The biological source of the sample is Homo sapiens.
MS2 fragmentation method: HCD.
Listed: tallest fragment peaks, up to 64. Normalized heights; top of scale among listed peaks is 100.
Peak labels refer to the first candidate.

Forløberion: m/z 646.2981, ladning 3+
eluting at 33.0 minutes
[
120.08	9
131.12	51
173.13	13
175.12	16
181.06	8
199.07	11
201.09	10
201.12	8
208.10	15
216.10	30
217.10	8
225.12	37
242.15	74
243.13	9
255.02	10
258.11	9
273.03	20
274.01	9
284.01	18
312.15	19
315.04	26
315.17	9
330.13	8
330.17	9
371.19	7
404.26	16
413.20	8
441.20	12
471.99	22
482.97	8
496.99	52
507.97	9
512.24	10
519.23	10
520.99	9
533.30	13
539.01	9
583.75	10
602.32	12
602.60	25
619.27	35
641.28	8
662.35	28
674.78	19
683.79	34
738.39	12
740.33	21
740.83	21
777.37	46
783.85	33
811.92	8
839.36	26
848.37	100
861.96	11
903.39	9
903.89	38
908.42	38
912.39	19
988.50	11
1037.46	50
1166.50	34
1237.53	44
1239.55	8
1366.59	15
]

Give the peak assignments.
848.37 = y14^2+, 242.15 = b2, 1037.46 = y8, 777.37 = y6, 1237.53 = y10, 903.89 = y15-17^2+, 908.42 = y7, 225.12 = b2-17, 619.27 = y10^2+, 683.79 = y11^2+, 1166.50 = y9, 783.85 = y13^2+, 662.35 = y5, 839.36 = y14-18^2+, 740.83 = y12^2+ 13C, 740.33 = y12^2+, 674.78 = y11-18^2+, 912.39 = y15^2+, 312.15 = int(ESL-18), 404.26 = y3, 175.12 = y1, 1366.59 = y11, 173.13 = int(SL-28), 533.30 = y4, 441.20 = b4-17, 583.75 = y9^2+, 519.23 = y8^2+, 201.09 = int(EA), 903.39 = y15-18^2+, 330.17 = int(ESL), 258.11 = int(QE), 243.13 = int(LE), 201.12 = int(SL), 330.13 = int(EAE), 371.19 = b3

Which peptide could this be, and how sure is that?
LQESLEAEEMDEETKR - confident

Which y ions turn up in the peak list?
y1, y3, y4, y5, y6, y7, y8, y9, y10, y11, y12, y13, y14 and y15.

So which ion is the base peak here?
The ion at m/z 848.37 is y14^2+, corresponding to the last 14 residues (ESLEAEEMDEETKR), charge 2+.